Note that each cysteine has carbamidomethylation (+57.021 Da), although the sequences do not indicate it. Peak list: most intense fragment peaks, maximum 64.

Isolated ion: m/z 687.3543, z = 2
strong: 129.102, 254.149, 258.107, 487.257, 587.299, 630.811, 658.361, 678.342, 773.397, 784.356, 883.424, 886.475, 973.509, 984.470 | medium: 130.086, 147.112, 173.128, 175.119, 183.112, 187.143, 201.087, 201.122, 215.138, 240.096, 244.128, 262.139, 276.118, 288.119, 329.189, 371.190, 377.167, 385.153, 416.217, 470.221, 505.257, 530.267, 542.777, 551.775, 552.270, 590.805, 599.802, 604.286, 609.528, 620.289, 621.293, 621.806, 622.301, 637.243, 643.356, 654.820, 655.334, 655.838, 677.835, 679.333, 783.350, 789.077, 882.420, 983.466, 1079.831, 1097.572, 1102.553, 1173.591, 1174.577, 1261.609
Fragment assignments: y1 +R = 175.12, y3 +GP = 329.19, y4 +S = 416.22, y5 +N = 530.27, y6 +K = 658.36, y7 +D = 773.40, y8 +L = 886.48, y9 +S = 973.51, y9^2+ = 487.26, y11 +AE = 1173.59, y11^2+ = 587.30, y12^2+ +S = 630.81, b2 +LS = 201.12, b11 = 1102.55, b11^2+ = 551.78, y12-H2O^2+ = 621.81, y12-NH3^2+ = 622.30, b2-H2O = 183.11, b3-H2O = 254.15, b5-H2O = 470.22, b11-H2O^2+ = 542.78, a2 = 173.13, p-H2O^2+ = 678.34, internal AE = 201.09, internal DK = 244.13, internal SAE = 288.12
Proposed sequence: LSAESLDKNSGPR
Probability correct: 99%
Modified residues: none; Mass error: -0.4 ppm; Residues whose order the peaks leave open: A3-E4

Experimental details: The sample: run type: standard. Note that fragmentation was by HCD. Source: synthetic peptides.